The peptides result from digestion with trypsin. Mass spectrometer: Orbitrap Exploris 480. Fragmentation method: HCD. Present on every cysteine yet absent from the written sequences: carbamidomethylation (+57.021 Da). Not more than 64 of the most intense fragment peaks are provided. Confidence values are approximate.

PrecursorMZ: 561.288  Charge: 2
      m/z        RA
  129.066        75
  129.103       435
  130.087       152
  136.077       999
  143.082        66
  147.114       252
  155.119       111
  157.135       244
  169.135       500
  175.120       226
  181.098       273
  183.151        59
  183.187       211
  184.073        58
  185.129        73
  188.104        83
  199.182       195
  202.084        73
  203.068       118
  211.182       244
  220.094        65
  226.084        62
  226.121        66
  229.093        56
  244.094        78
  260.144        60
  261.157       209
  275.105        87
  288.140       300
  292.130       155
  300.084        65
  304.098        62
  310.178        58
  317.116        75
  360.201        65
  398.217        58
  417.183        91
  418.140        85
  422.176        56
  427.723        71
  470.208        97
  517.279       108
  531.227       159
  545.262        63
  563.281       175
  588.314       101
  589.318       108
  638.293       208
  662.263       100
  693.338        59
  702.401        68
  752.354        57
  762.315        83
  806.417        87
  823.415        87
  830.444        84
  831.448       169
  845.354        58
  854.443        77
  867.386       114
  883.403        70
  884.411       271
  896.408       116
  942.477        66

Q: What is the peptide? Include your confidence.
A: YQELAGAQNK
Conf.: 0.99

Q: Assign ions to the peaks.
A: 147.114 = y1, 261.157 = y2, 517.279 = y5, 588.314 = y6, 830.444 = y8, 292.130 = b2, 129.103 = y1-18, 130.087 = y1-17, 275.105 = b2-17, 136.077 = immonium Y

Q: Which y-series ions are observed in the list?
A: y1, y2, y5, y6 and y8.

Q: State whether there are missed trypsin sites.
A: No missed sites.

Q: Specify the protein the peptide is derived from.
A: Elongation factor 1-gamma (692391, A0A8R2DL95), residues 264 to 273 (shared; other genes: 1).